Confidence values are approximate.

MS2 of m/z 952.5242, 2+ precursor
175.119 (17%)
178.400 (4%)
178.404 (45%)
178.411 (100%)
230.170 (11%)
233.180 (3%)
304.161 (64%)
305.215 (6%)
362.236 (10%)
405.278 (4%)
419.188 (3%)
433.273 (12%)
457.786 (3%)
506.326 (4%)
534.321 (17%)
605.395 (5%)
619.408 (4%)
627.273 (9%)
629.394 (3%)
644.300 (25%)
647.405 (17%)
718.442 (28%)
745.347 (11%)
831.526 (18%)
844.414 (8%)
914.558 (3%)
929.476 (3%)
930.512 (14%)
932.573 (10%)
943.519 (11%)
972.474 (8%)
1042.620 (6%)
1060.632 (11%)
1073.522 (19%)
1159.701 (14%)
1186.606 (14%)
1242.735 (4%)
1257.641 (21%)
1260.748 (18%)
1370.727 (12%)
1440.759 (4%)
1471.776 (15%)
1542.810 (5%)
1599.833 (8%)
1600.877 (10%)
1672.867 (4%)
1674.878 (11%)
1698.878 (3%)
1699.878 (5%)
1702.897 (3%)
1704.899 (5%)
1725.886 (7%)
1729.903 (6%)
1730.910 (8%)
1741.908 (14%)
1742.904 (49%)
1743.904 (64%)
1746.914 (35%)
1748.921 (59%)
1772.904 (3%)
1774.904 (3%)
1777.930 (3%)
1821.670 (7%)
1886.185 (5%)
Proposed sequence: [+304.2071]-GATLALTQVTPQDER, confident
Calculated mass: 1903.0335 Da
Error: +0.2 ppm
Bond coverage: 13 of 14
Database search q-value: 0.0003
Taxon: Homo sapiens
Neutral mass: 1903.034 Da
Order not shown by the fragments: P11-Q12
Annotated peaks: y1 (175.119), y2 (304.161), tag ion (305.215), b1 (362.236), a2 (405.278), y3 (419.188), b2 (433.273), a3 (506.326), b3 (534.321), a4 (619.408), y5-NH3 (627.273), b4-H2O (629.394), y5 (644.300), b4 (647.405), b5 (718.442), y6 (745.347), b6 (831.526), y7 (844.414), b7-H2O (914.558), b7 (932.573), parent-H2O²⁺ (943.519), y8 (972.474), b8-H2O (1042.620), b8 (1060.632), y9 (1073.522), b9 (1159.701), y10 (1186.606), b10-H2O (1242.735), y11 (1257.641), b10 (1260.748), y12 (1370.727), y13 (1471.776), y14 (1542.810), b13 (1600.877)

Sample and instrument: The sample under study is from Homo sapiens. Experimental condition: strain: HCT116; material: cell lysate; extract: soluble fraction after 48-58 °C heat gradient; multiplexed treatments: water control, O-acetyl-ADP-ribose, ADP-ribose, nicotinamide, NAD, AMP (1 mM each). Protease used: trypsin. Data were collected with HCD fragmentation on Orbitrap Fusion Lumos.